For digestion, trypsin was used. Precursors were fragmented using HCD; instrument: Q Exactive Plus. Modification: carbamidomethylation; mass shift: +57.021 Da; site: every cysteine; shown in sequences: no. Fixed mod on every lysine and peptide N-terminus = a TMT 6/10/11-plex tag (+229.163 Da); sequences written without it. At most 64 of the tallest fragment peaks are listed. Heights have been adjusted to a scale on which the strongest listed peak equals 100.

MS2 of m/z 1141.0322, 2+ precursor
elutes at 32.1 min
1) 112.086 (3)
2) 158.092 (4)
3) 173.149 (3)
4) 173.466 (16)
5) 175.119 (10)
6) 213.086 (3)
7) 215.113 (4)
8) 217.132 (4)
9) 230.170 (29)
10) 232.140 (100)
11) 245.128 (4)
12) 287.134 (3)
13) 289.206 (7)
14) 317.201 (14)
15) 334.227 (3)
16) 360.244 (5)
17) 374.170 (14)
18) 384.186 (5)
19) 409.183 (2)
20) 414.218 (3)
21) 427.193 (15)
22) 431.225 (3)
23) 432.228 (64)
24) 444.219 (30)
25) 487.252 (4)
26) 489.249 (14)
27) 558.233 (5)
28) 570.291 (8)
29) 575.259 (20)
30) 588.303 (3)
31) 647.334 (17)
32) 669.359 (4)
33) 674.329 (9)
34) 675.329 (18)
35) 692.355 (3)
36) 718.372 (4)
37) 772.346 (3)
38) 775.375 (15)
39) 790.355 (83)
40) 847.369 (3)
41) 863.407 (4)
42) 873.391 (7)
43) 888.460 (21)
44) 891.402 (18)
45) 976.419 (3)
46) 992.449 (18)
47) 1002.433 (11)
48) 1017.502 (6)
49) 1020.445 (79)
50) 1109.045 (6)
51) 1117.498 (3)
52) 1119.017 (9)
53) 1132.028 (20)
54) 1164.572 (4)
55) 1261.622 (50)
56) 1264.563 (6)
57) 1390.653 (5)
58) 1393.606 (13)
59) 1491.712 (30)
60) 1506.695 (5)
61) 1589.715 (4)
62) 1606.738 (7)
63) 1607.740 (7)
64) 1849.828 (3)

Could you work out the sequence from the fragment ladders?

The 2+ precursor ion, m/z 1141.0322, has neutral mass 2280.050 Da.

The y series goes from the C-terminus, and its starting value is water plus a proton (19.018):
y1 175.119: +156.101 = R
y2 232.140: +57.021 = G
y4 444.219: +212.079 = perhaps D + P (order unknown)
y5 575.259: +131.040 = M
y6 674.329: +99.070 = V
y7 775.375: +101.046 = T
y8 888.460: +113.085 = L/I
y9 1017.502: +129.042 = E
y10 1164.572: +147.070 = F
y11 1261.622: +97.050 = P
y12 1390.653: +129.031 = E
y13 1491.712: +101.059 = T
y14 1606.738: +115.026 = D
y16 1849.828: +243.090 = perhaps D + Q, or E + N, or G + W (order unknown)
Last y ion to MH+: 431.23 = perhaps A + M, or D + S, after taking off the terminal +229.16 (order unknown)

b ions: N-terminus first, starting mass one proton (1.007):
b1 317.201: +316.194 = S with the terminal +229.16
b2 432.228: +115.027 = D
b3 489.249: +57.021 = G
b4 675.329: +186.080 = W
b5 790.355: +115.026 = D
b6 891.402: +101.047 = T
b7 1020.445: +129.043 = E
b8 1117.498: +97.053 = P
b9 1264.563: +147.065 = F
b10 1393.606: +129.043 = E
b11 1506.695: +113.089 = L/I
b12 1607.740: +101.045 = T

Combined: SDGWDTEPFELTVM[212.079]GR. These steps give only the mass of each gap. Any L could be I.

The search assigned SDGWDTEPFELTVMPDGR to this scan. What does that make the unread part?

- PD: calculated 212.080, observed 212.079
Whole peptide: calculated 2280.057 Da, measured 2280.050.

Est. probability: 99%
Assigned peaks:
m/z 232.14: y2
m/z 790.36: b5
m/z 1020.45: b7
m/z 432.23: b2
m/z 1261.62: y11
m/z 444.22: y4
m/z 1491.71: y13
m/z 230.17: cleaved tag
m/z 888.46: y8
m/z 1132.03: precursor-H2O^2
m/z 575.26: y5
m/z 675.33: b4
m/z 891.40: b6
m/z 992.45: a7
m/z 647.33: a4
m/z 775.38: y7
m/z 427.19: y4-NH3
m/z 489.25: b3
m/z 317.20: b1
m/z 374.17: internal EPF
m/z 1393.61: b10
m/z 1002.43: b7-H2O
m/z 175.12: y1
m/z 674.33: y6
m/z 1607.74: b12
m/z 289.21: a1
m/z 1606.74: y14
m/z 873.39: b6-H2O
m/z 1017.50: y9
m/z 1264.56: b9
m/z 558.23: y5-NH3
m/z 1390.65: y12
m/z 1506.70: b11
m/z 217.13: internal PF-CO
m/z 245.13: internal PF
m/z 1164.57: y10
m/z 215.11: y2-NH3
m/z 158.09: y1-NH3
m/z 1589.72: b12-H2O
m/z 487.25: internal PFEL
m/z 863.41: a6
m/z 213.09: internal PD
m/z 112.09: R-NH3 immonium
m/z 414.22: b2-H2O
m/z 1849.83: y16
m/z 1117.50: b8
m/z 772.35: b5-H2O
m/z 588.30: internal PFELT